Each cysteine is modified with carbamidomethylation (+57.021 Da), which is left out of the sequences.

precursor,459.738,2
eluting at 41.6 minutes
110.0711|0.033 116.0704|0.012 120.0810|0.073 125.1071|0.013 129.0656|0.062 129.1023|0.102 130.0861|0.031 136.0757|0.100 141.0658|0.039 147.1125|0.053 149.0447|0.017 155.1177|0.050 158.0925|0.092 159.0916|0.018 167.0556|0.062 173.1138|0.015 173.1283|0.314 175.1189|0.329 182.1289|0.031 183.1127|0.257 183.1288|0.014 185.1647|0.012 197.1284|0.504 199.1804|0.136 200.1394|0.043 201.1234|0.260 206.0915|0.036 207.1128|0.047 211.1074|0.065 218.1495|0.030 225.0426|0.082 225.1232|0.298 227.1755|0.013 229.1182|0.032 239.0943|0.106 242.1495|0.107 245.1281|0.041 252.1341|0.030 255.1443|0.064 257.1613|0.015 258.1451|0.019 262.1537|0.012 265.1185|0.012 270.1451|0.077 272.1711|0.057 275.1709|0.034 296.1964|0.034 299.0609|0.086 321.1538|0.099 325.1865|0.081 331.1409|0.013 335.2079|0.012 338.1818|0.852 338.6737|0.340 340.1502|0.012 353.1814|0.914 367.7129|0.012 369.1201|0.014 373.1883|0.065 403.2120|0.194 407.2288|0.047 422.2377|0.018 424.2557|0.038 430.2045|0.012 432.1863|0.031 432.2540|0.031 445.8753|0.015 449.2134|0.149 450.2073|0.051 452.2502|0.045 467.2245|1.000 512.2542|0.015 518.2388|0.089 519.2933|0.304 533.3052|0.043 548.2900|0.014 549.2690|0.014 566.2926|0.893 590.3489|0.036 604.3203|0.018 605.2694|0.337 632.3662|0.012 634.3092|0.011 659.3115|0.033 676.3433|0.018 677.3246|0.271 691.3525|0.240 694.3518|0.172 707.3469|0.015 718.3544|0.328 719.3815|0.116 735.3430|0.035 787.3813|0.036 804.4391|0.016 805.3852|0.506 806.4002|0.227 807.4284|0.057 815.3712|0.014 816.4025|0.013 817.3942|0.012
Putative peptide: [Gln->pyro-Glu]-QLQVEYR (near certain, 99%)
Modified residues: cyclisation to pyroglutamate on the N-terminus; Cleavages seen: 6 of 6; Source protein: Prolyl 4-hydroxylase subunit alpha-3 (P4HA3, Q7Z4N8); Position in protein: 382-388; Precursor neutral mass: 917.461 Da; Residues the ladder does not order: none
Peaks accounted for: 467.2245: y3, 353.1814: b3, 566.2926: y4, 338.1818: y2, 197.1284: a2, 338.6737: y5-H2O++, 175.1189: y1, 225.1232: b2, 677.3246: y5-NH3, 201.1234: int(VE-CO), 694.3518: y5, 449.2134: y3-H2O, 242.1495: int(LQ), 136.0757: imm. Y, 321.1538: y2-NH3, 158.0925: y1-NH3, 325.1865: a3, 211.1074: int(VE-H2O), 807.4284: y6, 207.1128: b2-H2O, 452.2502: b4, 424.2557: a4, 229.1182: int(VE), 676.3433: y5-H2O, 549.2690: y4-NH3

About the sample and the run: Sample source (organism): Homo sapiens. The proteins underwent trypsin digestion. The peptide ions were fragmented by HCD.